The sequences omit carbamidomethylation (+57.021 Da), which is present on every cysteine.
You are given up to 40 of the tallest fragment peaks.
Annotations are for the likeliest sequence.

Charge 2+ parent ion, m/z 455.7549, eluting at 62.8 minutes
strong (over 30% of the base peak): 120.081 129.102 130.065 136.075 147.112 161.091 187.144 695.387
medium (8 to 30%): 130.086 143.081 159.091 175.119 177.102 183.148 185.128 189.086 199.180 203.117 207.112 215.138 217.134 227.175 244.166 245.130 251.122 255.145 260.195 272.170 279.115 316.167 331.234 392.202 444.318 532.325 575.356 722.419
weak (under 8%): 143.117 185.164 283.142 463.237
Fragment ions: 147.112 = y(1); 260.195 = y(2); 331.234 = y(3); 444.318 = y(4); 575.356 = y(5); 722.419 = y(6); 189.086 = b(2); 129.102 = y(1)-H2O; 130.086 = y(1)-NH3; 161.091 = a(2); 316.167 = internal MLA; 392.202 = internal FML; 463.237 = internal FMLA; 120.081 = immonium F
Possible peptides:
1) TSFMLALK: secure, 99%
PTMs: none; Formula: C42H71N9O11S; Theoretical neutral mass: 909.4994 Da; Bond coverage: 6 of 7; From protein: Protein diaphanous homolog 3 (Diaph3, Q9Z207); Order taken from the database: T1-S2

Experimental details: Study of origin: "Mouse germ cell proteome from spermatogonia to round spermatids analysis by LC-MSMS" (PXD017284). Derived from Mus musculus. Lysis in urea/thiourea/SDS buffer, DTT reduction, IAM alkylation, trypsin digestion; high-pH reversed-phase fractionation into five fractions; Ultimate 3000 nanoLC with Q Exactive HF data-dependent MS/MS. The sample: material: male germ cells; fraction: fraction 5. Proteolytic enzyme: trypsin. Tandem mass spectra were obtained on Q Exactive HF by means of HCD fragmentation.